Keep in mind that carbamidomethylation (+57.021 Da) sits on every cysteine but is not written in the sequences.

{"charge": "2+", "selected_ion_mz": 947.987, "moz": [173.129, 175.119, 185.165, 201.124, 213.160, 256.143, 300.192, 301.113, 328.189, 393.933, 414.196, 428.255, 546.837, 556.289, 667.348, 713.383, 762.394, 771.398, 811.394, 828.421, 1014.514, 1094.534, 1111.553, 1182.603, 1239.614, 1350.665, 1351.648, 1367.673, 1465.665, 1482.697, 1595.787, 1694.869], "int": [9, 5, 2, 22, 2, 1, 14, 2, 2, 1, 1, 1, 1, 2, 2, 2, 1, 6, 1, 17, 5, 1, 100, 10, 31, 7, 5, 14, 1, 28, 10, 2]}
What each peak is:
175.119 → y1
771.398 → y6
828.421 → y7
1111.553 → y9
1182.603 → y10
1239.614 → y11
1367.673 → y12
1482.697 → y13
1595.787 → y14
1694.869 → y15
201.124 → b2
300.192 → b3
713.383 → b7
811.394 → y7-NH3
1094.534 → y9-NH3
1465.665 → y13-NH3
173.129 → a2
185.165 → int VI-CO
213.160 → int VI
301.113 → int DQG
328.189 → int VID
414.196 → int IDQG
Interpretation: TVVIDQGAPWGPQELER (confident, 99%)
PTMs: none | Chemical formula: C84H131N23O27 | Bond coverage: 10 of 16 | Precursor neutral mass: 1893.959 Da

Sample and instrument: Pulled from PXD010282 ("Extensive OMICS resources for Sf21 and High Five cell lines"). Species in the dataset: Spodoptera frugiperda and Trichoplusia ni. Recorded for this sample: strain: High Five; material: cells; extract: tryptic peptides, high pH reversed-phase prefractionated; method: MaxQuant Andromeda peak list, HCD FTMS. Protein cleavage by trypsin. Peaks come from MaxQuant's processed lists, in which most multiply charged fragments are given as 1+.